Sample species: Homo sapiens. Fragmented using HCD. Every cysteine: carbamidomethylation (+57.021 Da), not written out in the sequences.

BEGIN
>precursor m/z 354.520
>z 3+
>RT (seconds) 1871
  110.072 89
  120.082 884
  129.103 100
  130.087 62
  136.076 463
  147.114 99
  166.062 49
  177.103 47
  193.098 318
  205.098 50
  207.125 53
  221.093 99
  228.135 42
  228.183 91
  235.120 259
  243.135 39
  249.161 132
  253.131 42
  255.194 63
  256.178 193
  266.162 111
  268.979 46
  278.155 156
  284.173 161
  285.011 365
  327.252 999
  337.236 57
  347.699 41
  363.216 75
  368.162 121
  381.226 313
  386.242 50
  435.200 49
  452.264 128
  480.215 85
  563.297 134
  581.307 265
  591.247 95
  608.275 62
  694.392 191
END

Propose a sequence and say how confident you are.
FGYIEAPHK 99%

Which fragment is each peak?
147.114 y1
284.173 y2
381.226 y3
452.264 y4
581.307 y5
694.392 y6
347.699 y6^2
205.098 b2
368.162 b3
129.103 y1-H2O
130.087 y1-NH3
266.162 y2-H2O
363.216 y3-H2O
563.297 y5-H2O
177.103 a2
193.098 int(GY-CO)
207.125 int(PH-CO)
221.093 int(GY)
235.120 int(PH)
243.135 int(IE)
435.200 int(EAPH)
110.072 imm. H
120.082 imm. F
136.076 imm. Y

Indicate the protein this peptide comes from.
Protein-arginine deiminase type-1 (PADI1, Q9ULC6), residues 356 to 364; number of other genes with the same peptide: 1.

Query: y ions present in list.
y1, y2, y3, y4, y5 and y6.